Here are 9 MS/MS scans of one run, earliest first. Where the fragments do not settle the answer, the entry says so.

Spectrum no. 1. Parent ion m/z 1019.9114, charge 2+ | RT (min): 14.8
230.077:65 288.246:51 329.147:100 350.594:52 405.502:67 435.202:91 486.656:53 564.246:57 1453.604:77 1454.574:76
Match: NDVQEGSC[Carbamidomethyl]ENDVQEGAC[Carbamidomethyl]K (low)
Annotation: 230.077 = b2, 329.147 = b3, 435.202 = y4, 564.246 = y5

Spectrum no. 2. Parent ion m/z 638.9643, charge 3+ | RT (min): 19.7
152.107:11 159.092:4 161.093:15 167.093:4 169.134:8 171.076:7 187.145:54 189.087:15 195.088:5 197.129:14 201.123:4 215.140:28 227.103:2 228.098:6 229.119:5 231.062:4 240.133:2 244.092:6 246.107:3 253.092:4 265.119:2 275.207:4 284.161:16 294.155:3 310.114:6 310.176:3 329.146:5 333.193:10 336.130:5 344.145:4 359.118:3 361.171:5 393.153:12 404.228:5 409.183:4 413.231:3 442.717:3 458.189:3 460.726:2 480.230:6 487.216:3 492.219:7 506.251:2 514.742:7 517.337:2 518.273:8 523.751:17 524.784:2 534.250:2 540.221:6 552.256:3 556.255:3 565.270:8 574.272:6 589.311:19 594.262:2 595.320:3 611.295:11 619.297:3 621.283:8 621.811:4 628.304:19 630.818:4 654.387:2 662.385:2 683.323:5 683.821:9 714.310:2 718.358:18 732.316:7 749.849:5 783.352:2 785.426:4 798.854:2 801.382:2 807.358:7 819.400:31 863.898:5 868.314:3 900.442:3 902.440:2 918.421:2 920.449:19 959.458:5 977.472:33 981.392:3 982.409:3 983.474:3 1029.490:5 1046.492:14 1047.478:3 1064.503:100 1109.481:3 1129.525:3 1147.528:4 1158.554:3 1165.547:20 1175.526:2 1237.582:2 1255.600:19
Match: STLDDQPEEDMHEIKK (high)
Explained intensity: 19%
Annotation: 161.093 = a2, 171.076 = b2-18, 189.087 = b2, 275.207 = y2, 284.161 = b3-18, 506.251 = y8-18^2, 517.337 = y4, 619.297 = y10-18^2, 628.304 = y10^2, 654.387 = y5, 683.323 = y11-18^2, 683.821 = y11-17^2, 749.849 = y12^2, 785.426 = y6, 798.854 = y13-17^2, 807.358 = y13^2, 863.898 = y14^2, 1029.490 = y8, 1158.554 = y9, 1237.582 = y10-18, 1255.600 = y10

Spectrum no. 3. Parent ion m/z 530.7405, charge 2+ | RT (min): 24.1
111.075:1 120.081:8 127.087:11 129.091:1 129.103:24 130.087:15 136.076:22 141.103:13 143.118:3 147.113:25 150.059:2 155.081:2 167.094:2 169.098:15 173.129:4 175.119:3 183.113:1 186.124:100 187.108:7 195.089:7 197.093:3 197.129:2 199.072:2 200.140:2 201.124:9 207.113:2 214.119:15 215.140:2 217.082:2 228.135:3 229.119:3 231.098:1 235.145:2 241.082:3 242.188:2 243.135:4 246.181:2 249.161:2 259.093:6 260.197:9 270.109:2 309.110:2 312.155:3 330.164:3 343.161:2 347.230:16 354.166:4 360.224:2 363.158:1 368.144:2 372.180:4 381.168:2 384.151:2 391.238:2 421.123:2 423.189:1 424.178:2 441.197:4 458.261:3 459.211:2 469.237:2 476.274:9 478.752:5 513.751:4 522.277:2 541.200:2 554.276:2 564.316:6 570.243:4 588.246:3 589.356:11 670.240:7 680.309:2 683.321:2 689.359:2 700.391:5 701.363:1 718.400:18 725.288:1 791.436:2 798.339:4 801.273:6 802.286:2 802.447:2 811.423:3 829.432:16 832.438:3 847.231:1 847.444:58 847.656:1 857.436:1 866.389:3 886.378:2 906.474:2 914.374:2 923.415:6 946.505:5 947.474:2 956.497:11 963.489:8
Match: HGWC[Carbamidomethyl]EMLK (fairly high)
Explained intensity: 19%
Annotation: 129.103 = y1-18, 130.087 = y1-17, 147.113 = y1, 167.094 = a2, 195.089 = b2, 242.188 = y2-18, 260.197 = y2, 363.158 = b3-18, 381.168 = b3, 391.238 = y3, 541.200 = b4, 670.240 = b5, 680.309 = y5, 801.273 = b6, 866.389 = y6, 886.378 = a7, 914.374 = b7, 923.415 = y7

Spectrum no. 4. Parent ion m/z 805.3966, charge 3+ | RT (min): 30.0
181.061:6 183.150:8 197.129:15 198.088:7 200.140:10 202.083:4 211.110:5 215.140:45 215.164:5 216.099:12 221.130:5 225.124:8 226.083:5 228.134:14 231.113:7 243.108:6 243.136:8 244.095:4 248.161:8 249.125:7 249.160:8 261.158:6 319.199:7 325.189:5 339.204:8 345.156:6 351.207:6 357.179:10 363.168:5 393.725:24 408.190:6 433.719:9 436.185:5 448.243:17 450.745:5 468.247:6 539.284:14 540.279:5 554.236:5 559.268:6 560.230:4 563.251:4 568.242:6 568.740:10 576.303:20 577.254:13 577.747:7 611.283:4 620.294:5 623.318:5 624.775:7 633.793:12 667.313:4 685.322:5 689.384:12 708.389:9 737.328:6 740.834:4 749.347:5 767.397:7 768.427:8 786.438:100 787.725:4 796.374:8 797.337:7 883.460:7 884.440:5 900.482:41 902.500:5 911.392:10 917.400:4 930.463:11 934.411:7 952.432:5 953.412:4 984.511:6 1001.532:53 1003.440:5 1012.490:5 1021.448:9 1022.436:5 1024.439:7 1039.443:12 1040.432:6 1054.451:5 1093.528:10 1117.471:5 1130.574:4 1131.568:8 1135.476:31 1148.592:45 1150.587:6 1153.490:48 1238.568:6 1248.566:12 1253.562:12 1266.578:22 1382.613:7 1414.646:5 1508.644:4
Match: EINNEHTNSNIFTNPLQEATK (high)
Explained intensity: 69%
Annotation: 198.088 = internal TN-18, 200.140 = internal IN-28, 202.083 = internal NS, 215.140 = a2, 216.099 = internal TN, 221.130 = internal FT-28, 225.124 = b2-18, 226.083 = internal NE-18, 228.134 = internal IN, 231.113 = internal FT-18, 243.136 = b2, 244.095 = internal NE, 248.161 = y2, 249.125 = internal FT, 319.199 = y3, 325.189 = internal NPL, 339.204 = internal PLQ, 345.156 = internal FTN-18, 357.179 = b3, 363.168 = internal FTN, 393.725 = y7^2, 448.243 = y4, 450.745 = y8^2, 468.247 = internal PLQE, 539.284 = internal PLQEA, 568.242 = b10-18^2, 568.740 = b10-17^2, 576.303 = y5, 577.254 = b10^2, 633.793 = b11^2, 689.384 = y6, 737.328 = b6, 768.427 = y7-18, 786.438 = y7, 883.460 = y8-17, 900.482 = y8, 934.411 = b8-18, 984.511 = y9-17, 1001.532 = y9, 1021.448 = b9-18, 1039.443 = b9, 1131.568 = y10-17, 1135.476 = b10-18, 1148.592 = y10, 1153.490 = b10, 1248.566 = b11-18, 1266.578 = b11

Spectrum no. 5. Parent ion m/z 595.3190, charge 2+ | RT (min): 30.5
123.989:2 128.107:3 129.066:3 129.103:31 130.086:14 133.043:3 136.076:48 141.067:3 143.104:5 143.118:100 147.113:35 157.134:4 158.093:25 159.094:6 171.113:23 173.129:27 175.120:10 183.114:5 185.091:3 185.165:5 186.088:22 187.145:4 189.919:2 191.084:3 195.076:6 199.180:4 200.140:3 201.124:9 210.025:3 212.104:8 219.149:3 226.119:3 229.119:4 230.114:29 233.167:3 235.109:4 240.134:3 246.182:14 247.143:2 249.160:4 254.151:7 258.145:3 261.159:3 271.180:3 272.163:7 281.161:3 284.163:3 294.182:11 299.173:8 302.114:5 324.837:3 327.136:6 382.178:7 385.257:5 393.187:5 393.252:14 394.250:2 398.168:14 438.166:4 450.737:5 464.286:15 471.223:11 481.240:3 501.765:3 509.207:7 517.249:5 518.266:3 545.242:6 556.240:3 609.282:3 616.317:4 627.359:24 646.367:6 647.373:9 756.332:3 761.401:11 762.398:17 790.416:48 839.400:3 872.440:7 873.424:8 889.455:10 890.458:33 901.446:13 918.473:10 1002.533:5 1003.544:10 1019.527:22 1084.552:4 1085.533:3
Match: GITQYYAFVK (high)
Explained intensity: 54%
Annotation: 129.103 = y1-18, 130.086 = y1-17, 136.076 = imm Y, 143.118 = a2, 147.113 = y1, 171.113 = b2, 212.104 = internal TQ-18, 219.149 = internal FV-28, 230.114 = internal TQ, 235.109 = internal YA, 246.182 = y2, 247.143 = internal FV, 254.151 = b3-18, 272.163 = b3, 327.136 = internal YY, 382.178 = internal YAF, 393.252 = y3, 464.286 = y4, 545.242 = internal YYAF, 556.240 = internal TQYY, 627.359 = y5, 790.416 = y6, 901.446 = y7-17, 918.473 = y7, 1019.527 = y8

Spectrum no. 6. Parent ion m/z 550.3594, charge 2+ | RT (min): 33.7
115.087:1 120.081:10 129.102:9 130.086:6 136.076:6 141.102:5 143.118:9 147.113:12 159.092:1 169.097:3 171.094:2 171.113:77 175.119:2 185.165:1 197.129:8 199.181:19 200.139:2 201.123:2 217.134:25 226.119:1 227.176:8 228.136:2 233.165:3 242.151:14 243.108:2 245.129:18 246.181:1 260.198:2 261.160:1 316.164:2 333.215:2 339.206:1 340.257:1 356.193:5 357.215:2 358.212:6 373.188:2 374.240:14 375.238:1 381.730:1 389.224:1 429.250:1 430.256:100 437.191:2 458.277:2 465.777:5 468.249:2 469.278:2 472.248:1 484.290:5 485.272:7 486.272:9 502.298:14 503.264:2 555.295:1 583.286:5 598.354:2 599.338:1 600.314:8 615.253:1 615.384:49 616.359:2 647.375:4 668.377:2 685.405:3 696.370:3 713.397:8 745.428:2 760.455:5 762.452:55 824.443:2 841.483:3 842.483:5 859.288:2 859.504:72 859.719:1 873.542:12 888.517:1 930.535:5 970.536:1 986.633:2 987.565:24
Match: IILINSISVK (fairly high)
Explained intensity: 11%
Annotation: 129.102 = y1-18, 130.086 = y1-17, 147.113 = y1, 199.181 = a2, 227.176 = b2, 246.181 = y2, 333.215 = y3, 340.257 = b3, 647.375 = y6, 760.455 = y7, 873.542 = y8, 986.633 = y9
Looks chimeric with: LGAPFLQNLK [z=2] - 171.113 = b2, 242.151 = b3, 260.198 = y2, 339.206 = b4, 374.240 = y3, 486.272 = b5, 502.298 = y4, 615.384 = y5, 762.452 = y6, 859.504 = y7, 987.565 = y9

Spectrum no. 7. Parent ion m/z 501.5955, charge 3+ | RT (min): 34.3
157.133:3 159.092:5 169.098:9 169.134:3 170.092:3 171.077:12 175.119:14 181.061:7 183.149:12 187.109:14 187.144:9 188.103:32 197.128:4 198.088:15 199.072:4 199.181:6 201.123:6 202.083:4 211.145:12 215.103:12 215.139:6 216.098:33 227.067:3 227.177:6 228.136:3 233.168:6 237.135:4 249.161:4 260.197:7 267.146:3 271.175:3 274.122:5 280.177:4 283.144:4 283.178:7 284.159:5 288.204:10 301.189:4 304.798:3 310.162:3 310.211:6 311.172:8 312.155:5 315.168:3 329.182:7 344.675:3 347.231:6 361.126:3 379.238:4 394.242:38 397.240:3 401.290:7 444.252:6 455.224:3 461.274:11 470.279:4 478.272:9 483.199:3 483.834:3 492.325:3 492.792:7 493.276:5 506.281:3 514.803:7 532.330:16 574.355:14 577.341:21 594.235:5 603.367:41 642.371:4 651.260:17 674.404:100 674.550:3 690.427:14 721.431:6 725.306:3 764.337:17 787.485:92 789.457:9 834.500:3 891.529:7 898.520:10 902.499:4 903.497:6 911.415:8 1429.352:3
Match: EDMVHGLFLNSIK (fairly high)
Explained intensity: 14%
Annotation: 227.067 = b2-18, 260.197 = y2, 347.231 = y3, 444.252 = y4-17, 461.274 = y4, 506.281 = y9-17^2, 514.803 = y9^2, 574.355 = y5, 594.235 = b5-18, 651.260 = b6-18, 721.431 = y6, 764.337 = b7-18, 834.500 = y7, 891.529 = y8, 911.415 = b8-18
Looks chimeric with: NTLAAMLIR [z=2] - 175.119 = y1, 216.098 = b2, 288.204 = y2, 329.182 = b3, 401.290 = y3, 532.330 = y4, 603.367 = y5, 674.404 = y6, 787.485 = y7

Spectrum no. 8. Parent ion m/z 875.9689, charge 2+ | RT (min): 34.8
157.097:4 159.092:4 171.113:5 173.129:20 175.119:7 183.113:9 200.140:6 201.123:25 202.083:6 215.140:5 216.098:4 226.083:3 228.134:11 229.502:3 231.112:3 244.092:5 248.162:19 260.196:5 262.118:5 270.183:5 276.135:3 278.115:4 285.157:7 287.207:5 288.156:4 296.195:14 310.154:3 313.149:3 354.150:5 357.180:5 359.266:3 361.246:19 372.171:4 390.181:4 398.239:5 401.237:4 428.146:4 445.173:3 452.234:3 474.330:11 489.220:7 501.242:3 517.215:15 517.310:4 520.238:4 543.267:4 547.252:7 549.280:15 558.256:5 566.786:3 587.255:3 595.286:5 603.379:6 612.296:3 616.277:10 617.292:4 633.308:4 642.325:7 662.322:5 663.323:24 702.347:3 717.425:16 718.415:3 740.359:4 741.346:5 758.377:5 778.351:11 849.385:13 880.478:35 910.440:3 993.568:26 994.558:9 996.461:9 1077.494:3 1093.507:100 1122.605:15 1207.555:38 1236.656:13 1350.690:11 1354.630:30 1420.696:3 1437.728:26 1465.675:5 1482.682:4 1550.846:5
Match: ISLSNNELYNEILTK (high)
Explained intensity: 38%
Annotation: 173.129 = a2, 183.113 = b2-18, 201.123 = b2, 248.162 = y2, 288.156 = internal SLS, 296.195 = b3-18, 357.180 = internal NEL, 361.246 = y3, 401.237 = b4, 445.173 = internal SNNE, 474.330 = y4, 603.379 = y5, 612.296 = b6-17, 717.425 = y6, 740.359 = b7-18, 741.346 = b7-17, 758.377 = b7, 880.478 = y7, 993.568 = y8, 1122.605 = y9, 1236.656 = y10, 1350.690 = y11, 1420.696 = y12-17, 1437.728 = y12
Looks chimeric with: LGVQFNPFADNPNYR [z=2] - 171.113 = b2, 175.119 = y1, 270.183 = b3, 398.239 = b4, 549.280 = y4, 663.323 = y5, 778.351 = y6, 849.385 = y7, 996.461 = y8, 1093.507 = y9, 1207.555 = y10, 1354.630 = y11, 1482.682 = y12

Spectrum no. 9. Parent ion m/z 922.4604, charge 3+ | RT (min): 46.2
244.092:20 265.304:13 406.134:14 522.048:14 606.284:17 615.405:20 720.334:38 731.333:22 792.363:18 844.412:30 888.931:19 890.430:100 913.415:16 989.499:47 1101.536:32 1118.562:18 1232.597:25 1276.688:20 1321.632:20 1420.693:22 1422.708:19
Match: DFSMHLLSLGYGVLNEVGLNNTSER (fairly high)
Explained intensity: 78%
Annotation: 244.092 = internal NE, 606.284 = y5, 720.334 = y6, 731.333 = b6, 844.412 = b7, 888.931 = b16^2, 890.430 = y8, 913.415 = b8-18, 989.499 = y9, 1101.536 = b10, 1118.562 = y10, 1232.597 = y11, 1321.632 = b12, 1420.693 = b13

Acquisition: Sample details: organism: Plasmodium falciparum; strain: NF54; extract: streptavidin pull-down of biotinylated proteins; method: nanoLC-MS/MS Orbitrap Exploris 480 DDA positive mode. The peptides result from digestion with trypsin. For these spectra the fragmentation method was HCD.